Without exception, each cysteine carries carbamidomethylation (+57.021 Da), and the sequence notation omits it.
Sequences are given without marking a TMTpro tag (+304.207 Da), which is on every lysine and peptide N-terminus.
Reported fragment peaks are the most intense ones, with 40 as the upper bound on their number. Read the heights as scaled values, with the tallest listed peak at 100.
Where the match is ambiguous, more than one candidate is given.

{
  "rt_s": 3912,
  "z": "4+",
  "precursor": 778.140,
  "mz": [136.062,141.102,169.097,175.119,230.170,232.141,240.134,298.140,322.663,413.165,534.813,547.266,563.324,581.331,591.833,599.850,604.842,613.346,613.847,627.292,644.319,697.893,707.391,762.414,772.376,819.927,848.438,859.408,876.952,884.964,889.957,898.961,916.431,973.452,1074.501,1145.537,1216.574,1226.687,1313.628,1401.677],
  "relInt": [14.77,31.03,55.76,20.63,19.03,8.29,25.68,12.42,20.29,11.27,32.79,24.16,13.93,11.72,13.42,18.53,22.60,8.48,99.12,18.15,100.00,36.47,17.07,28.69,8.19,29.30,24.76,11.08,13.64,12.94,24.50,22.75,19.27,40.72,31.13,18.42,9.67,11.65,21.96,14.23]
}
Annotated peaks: {"y1": 175.119, "y2": 232.141, "y5": 547.266, "y6": 644.319, "y6++": 322.663, "y7": 772.376, "y8": 859.408, "y9": 916.431, "y10": 973.452, "y11": 1074.501, "y12": 1145.537, "y13": 1216.574, "y14": 1313.628, "b4++": 534.813, "b5++": 563.324, "b6": 1226.687, "b6++": 613.847, "b8++": 697.893, "b9++": 762.414, "b10++": 819.927, "b11++": 848.438, "b12++": 898.961, "y6-NH3": 627.292, "b6-H2O++": 604.842, "b12-H2O++": 889.957, "internal PA-CO": 141.102, "internal PA": 169.097, "internal PAA": 240.134, "internal PAE": 298.140, "internal PAED": 413.165}
Top candidate: KSEDGTPAEDGTPAATGGSQPPSMGR
ID confidence: 99%
Bond coverage: 19 of 25
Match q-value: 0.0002
Protein match: Myb-binding protein 1A (MYBBP1A, Q9BQG0)
Protein positions: 1185-1210
Organism: Homo sapiens
Stretches of unproven order: K1-D4, P7-A8, P22-M24

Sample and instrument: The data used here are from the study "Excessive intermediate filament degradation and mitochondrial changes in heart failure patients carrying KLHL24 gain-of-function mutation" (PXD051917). Sample source (organism): Homo sapiens. The protein sample was treated with trypsin for digestion. Spectra were acquired by HCD fragmentation; the instrument was Orbitrap Exploris 480.